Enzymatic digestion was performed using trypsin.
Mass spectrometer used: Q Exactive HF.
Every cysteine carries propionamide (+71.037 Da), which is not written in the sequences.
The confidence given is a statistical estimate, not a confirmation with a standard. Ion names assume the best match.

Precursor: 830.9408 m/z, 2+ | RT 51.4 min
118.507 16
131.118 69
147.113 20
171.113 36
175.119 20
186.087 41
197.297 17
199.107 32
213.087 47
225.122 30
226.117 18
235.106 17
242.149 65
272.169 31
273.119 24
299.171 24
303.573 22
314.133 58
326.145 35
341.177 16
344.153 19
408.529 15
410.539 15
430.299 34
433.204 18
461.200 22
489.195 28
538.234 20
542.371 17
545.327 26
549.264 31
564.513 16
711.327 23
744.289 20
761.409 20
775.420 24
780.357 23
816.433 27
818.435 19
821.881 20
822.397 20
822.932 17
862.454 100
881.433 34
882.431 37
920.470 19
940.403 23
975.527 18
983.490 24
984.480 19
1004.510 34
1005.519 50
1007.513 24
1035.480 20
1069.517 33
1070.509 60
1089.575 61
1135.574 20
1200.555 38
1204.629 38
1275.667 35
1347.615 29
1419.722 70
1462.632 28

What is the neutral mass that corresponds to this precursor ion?
1659.867 Da, found by subtracting 1.00728 from the m/z and multiplying the difference by 2.

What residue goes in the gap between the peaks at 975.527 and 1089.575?
With a residue mass of 114.043, asparagine (N) matches the gap of 114.048.

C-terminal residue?
Lysine (K).

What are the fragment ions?
- y1, 147.11
- b2-NH3, 225.12
- b2, 242.15
- internal QGS, 273.12
- b3, 299.17
- y4, 430.30
- y5, 545.33
- y7, 775.42
- y8, 862.45
- y9, 975.53
- y10, 1089.58
- y12, 1275.67
- y14, 1419.72

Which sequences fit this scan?
* LQGSSVNISTEDGLLK - 0.99

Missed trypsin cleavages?
No site was missed.

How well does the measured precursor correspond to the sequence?
Theoretical m/z = 830.9412, thus error = -0.5 ppm.

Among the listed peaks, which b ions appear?
b2 and b3.

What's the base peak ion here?
The identity of the m/z 862.454 peak is y8: the last 8 residues (STEDGLLK), charge 1+.